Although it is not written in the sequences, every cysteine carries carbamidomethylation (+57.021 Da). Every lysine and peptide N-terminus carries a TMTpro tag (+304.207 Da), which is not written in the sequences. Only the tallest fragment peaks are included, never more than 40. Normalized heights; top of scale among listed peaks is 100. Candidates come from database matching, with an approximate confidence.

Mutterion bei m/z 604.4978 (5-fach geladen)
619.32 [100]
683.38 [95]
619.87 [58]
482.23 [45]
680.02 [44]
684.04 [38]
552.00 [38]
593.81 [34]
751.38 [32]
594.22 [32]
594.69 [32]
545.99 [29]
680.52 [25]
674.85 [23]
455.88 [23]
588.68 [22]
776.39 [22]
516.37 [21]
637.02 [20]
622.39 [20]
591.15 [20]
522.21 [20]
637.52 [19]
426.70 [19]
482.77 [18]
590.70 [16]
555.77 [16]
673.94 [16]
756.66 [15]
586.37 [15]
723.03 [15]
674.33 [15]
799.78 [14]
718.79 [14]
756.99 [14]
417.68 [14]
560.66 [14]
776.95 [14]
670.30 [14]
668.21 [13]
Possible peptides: {"STEETEEQTQDAQGSEDLKER": "very high"}
Bonds covered: 6 of 20 | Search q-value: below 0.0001 | Protein: Prokaryotic ubiquitin-like protein Pup (pup, A0A291Q4N8) | Residues the ladder does not order: S1-E3, T5-E6, E7-Q10, Q13-R21
Labelled peaks: 683.38 y9++ | 680.02 y15+++ | 751.38 b4 | 776.39 y11++ | 622.39 b3 | 718.79 y10++

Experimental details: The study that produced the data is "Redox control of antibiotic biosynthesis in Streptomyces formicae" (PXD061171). The sample analysed here came from Streptomyces formicae. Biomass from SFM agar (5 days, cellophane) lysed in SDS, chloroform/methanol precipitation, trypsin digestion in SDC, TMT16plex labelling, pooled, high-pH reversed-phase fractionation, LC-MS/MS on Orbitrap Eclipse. Sample conditions: material: whole-cell biomass; medium: SFM agar; time: 5 days growth. Enzyme used for proteolysis: trypsin. Fragment spectra were generated by CID and measured on Orbitrap Eclipse. Fragment tolerance: 0.5 m/z.